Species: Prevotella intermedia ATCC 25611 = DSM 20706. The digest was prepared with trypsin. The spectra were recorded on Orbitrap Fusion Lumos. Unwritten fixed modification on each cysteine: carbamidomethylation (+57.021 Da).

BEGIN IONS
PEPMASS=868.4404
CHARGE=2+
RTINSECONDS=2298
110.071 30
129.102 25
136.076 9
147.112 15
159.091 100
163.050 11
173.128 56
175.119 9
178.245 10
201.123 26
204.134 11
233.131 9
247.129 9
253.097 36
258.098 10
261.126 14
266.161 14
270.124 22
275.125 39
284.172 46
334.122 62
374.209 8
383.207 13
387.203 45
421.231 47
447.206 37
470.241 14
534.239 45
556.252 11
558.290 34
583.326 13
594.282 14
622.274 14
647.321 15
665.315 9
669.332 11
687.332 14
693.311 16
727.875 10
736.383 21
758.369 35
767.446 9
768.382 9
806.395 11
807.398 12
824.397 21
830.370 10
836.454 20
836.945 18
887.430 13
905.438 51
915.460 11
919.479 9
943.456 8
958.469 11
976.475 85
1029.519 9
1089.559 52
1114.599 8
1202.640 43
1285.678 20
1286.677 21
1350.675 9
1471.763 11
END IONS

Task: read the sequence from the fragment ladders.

The precursor ion at m/z 868.4404 carries charge 2+, so its neutral mass is 1734.866 Da.

y series, C-terminal residue first, counted from water plus a proton (19.018):
y1 147.112: +128.094 = K
y2 284.172: +137.060 = H
y3 421.231: +137.059 = H
y4 558.290: +137.059 = H
y5 687.332: +129.042 = E
y6 758.369: +71.037 = A
y7 905.438: +147.069 = F
y8 976.475: +71.037 = A
y9 1089.559: +113.084 = L/I
y10 1202.640: +113.081 = L/I
Going from the last y ion to the whole peptide (MH+): 533.23 = residues not identified by this step

The b series goes from the N-terminus, and its starting value is a proton (1.007):
b2 201.123: +200.116 = maybe L/I + S, or T + V; order not shown
b3 387.203: +186.080 = W
b4 534.239: +147.036 = M(+15.99)
b5 647.321: +113.082 = L/I

Together the steps give [200.116 Da]WM(+15.99)LLAFAEHHHK, with each open stretch written as its mass. L = Leu or Ile.

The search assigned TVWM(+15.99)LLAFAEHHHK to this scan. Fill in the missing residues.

TV accounts for the 200.116 gap (calc. 200.116).
Peptide mass: 1734.866 Da (calculated).

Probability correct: 99%
Fragment ions: 159.091 = imm. W; 976.475 = y8; 334.122 = int. WM(+15.99); 173.128 = a2; 1089.559 = y9; 905.438 = y7; 421.231 = y3; 284.172 = y2; 387.203 = b3; 534.239 = b4; 1202.640 = y10; 275.125 = int. HH; 447.206 = int. WM(+15.99)L; 758.369 = y6; 558.290 = y4; 110.071 = imm. H; 201.123 = b2; 129.102 = y1-H2O; 1286.677 = y11-CH4SO iso1; 736.383 = y12-CH4SO 2+; 1285.678 = y11-CH4SO; 147.112 = y1; 647.321 = b5; 266.161 = y2-H2O; 261.126 = int. M(+15.99)L; 687.332 = y5; 470.241 = b4-CH4SO; 887.430 = y7-H2O; 583.326 = b5-CH4SO; 958.469 = y8-H2O; 1471.763 = y12-CH4SO; 247.129 = int. HH-CO; 233.131 = int. M(+15.99)L-CO; 768.382 = y12 2+; 767.446 = b7-CH4SO; 1114.599 = b10-CH4SO; 374.209 = int. M(+15.99)LL